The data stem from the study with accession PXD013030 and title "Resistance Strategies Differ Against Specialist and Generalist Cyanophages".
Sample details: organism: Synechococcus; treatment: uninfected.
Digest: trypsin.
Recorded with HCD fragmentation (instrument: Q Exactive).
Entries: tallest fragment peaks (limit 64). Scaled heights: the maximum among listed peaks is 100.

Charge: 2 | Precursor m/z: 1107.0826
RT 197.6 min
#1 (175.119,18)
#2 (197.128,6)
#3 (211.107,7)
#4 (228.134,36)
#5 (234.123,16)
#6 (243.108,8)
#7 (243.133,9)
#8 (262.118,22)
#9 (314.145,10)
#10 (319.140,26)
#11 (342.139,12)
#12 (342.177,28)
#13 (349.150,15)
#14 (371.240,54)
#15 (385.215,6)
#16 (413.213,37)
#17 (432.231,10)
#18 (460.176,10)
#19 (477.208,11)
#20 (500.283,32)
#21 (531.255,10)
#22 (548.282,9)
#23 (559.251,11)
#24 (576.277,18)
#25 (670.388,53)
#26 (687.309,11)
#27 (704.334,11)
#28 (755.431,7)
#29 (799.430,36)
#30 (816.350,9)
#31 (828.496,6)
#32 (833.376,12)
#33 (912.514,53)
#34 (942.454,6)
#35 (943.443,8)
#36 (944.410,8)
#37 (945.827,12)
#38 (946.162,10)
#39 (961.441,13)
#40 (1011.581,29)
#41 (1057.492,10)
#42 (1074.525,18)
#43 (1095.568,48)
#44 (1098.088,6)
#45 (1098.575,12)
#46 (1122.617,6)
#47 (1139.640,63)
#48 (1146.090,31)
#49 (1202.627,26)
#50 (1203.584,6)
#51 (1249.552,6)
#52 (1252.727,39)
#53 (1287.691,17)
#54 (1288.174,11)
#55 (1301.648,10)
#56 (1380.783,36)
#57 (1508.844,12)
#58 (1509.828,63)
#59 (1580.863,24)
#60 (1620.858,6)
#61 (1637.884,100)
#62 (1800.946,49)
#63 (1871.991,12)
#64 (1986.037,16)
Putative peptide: VQNAYGAEQIQVLEGLEPVR
Confidence in the match: 99%
Modified residues: none
Formula: C97H157N27O32
Calculated mass: 2212.1488 Da
Precursor mass error: +0.8 ppm
Intensity explained: 76%
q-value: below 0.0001
Precursor neutral mass: 2212.151 Da
Residues whose order the peaks leave open: V1-Q2, G15-L16, P18-V19
Peak assignments: y15 at 1637.884; y13 at 1509.828; y10 at 1139.640; y3 at 371.240; y8 at 912.514; y6 at 670.388; y16 at 1800.946; y11 at 1252.727; b4 at 413.213; b2 at 228.134; y12 at 1380.783; y7 at 799.430; y4 at 500.283; y9 at 1011.581; b3 at 342.177; y14 at 1580.863; b10 at 1074.525; y1 at 175.119; b5 at 576.277; y18 at 1986.037; NAY internal at 349.150; b9 at 961.441; b8 at 833.376; y17 at 1871.991; precursor-17(2+) at 1098.575; b7 at 704.334; QNAY internal at 477.208; b7-17 at 687.309; b5-17 at 559.251; b12 at 1301.648; QNA internal at 314.145; b10-17 at 1057.492; LE internal at 243.133; b8-17 at 816.350; a5 at 548.282; b9-17 at 944.410; QN internal at 243.108; b2-17 at 211.107; y10-17 at 1122.617; y15-17 at 1620.858; PV internal at 197.128